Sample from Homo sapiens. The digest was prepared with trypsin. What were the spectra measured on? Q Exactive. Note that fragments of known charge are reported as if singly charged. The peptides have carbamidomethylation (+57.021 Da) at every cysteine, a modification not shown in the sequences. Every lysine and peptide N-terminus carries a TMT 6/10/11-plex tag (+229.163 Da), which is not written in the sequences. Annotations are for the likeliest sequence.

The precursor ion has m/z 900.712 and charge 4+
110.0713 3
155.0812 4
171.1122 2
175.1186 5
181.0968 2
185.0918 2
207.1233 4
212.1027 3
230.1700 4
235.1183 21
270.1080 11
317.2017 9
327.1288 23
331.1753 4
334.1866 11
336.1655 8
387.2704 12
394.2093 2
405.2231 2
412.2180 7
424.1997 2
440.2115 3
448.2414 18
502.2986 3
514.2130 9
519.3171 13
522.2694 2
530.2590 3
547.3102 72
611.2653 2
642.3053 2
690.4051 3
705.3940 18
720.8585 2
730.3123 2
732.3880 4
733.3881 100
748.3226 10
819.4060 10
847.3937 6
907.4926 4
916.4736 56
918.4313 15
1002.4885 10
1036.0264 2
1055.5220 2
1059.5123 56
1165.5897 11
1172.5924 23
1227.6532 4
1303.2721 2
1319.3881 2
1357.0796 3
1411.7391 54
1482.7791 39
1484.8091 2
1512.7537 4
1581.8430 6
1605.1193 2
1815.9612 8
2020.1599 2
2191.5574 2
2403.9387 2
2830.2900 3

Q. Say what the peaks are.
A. y1 (175.12); y3 (387.27); y4 (502.30); y6 (732.39); y8 (916.47); y11 (1227.65); y13 (1411.74); y14 (1482.78); y15 (1581.84); y17 (1815.96); b1 (317.20); b2 (448.24); b3 (547.31); b4 (733.39); b7 (1002.49); b8 (1059.51); b9 (1172.59); a3 (519.32); a4 (705.39); int(PG) (155.08); int(GL) (171.11); int(PS) (185.09); int(PH-CO) (207.12); int(PH) (235.12); int(PGD) (270.11); int(PGDG) (327.13); int(PHV) (334.19); int(PHVA) (405.22); int(PGDGL) (440.21); int(PDTAE) (514.21); int(PDTAEP) (611.27); immonium H (110.07); whole tag (230.17)

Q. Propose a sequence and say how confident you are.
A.
1. SMVWPGDGLVPDTAEPHVAPSPTLPSTEDVIR [very high]